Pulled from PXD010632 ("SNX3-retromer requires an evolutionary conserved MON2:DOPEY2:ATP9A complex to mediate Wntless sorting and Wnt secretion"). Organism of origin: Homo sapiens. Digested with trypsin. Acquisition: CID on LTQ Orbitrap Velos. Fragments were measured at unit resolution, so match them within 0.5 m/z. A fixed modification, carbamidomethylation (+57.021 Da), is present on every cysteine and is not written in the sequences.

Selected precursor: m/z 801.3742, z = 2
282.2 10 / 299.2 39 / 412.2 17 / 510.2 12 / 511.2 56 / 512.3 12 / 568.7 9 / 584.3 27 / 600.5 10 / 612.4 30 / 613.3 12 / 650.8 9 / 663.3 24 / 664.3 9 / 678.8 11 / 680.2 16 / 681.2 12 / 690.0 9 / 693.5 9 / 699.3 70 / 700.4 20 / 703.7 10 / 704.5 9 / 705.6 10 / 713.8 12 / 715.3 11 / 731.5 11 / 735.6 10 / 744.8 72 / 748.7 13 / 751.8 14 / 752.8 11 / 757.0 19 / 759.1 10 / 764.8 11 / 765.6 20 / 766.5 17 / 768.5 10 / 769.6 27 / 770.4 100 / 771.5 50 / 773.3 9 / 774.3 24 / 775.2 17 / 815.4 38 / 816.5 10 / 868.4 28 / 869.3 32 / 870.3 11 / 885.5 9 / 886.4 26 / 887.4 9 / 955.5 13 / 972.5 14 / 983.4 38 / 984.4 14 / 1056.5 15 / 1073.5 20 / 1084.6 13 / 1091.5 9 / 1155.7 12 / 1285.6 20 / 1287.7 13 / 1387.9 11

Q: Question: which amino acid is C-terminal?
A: Arginine [R].

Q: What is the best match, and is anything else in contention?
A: QSSGSATNVASTPDNR[Label:13C(6)15N(4)] [0.99]

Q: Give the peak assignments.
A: y2-NH3 (282.2) | y2 (299.2) | y4 (511.2) | y4 isotope (512.3) | y5 (612.4) | y5 isotope (613.3) | y6 (699.3) | y6 isotope (700.4) | b8-H2O (715.3) | y7 (770.4) | y7 isotope (771.5) | y8 (869.3) | y8 isotope (870.3) | b10-NH3 (886.4) | b10-NH3 isotope (887.4) | y9 (983.4) | y9 isotope (984.4) | b12-H2O (1073.5) | y10 (1084.6) | b12 (1091.5) | y11 (1155.7) | b14-H2O (1285.6)

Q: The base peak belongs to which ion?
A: m/z 770.4 is identified as y7, representing the last 7 residues (ASTPDNR), charge 1+.